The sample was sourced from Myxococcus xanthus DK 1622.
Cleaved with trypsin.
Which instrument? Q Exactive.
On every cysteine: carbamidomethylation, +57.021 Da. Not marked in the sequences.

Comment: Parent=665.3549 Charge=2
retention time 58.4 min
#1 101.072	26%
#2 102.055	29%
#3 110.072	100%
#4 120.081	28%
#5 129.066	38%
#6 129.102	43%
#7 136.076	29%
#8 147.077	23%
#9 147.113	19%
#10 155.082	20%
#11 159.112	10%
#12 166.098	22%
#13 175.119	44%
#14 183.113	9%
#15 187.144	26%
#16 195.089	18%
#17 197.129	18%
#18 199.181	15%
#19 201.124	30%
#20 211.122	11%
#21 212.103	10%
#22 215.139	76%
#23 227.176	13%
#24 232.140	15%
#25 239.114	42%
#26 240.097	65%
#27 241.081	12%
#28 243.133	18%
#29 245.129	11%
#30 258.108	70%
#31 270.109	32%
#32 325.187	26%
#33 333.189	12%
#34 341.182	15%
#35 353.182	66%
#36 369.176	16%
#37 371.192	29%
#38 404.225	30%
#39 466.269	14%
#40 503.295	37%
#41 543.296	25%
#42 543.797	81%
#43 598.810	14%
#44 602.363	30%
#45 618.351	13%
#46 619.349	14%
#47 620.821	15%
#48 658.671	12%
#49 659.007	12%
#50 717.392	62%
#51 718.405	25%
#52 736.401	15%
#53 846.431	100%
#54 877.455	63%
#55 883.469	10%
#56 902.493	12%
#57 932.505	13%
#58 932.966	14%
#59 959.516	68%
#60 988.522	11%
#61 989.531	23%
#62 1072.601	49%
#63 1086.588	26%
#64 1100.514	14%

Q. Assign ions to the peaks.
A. 175.119 [y1]; 232.140 [y2]; 333.189 [y3]; 404.225 [y4]; 503.295 [y5]; 602.363 [y6]; 717.392 [y7]; 846.431 [y8]; 959.516 [y9]; 1072.601 [y10]; 258.108 [b2]; 371.192 [b3]; 240.097 [b2-H2O]; 241.081 [b2-NH3]; 353.182 [b3-H2O]; 466.269 [b4-H2O]; 102.055 [a1]; 101.072 [Imm-Q]

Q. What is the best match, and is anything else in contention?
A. EQLLEDVVATGR
Posterior probability: 0.99

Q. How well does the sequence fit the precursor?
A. The error is +1.2 ppm relative to the theoretical m/z of 665.3541.

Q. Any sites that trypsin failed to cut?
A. It has none.

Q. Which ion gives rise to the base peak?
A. At m/z 846.431: y8, corresponding to the last 8 residues (EDVVATGR), charge 1+.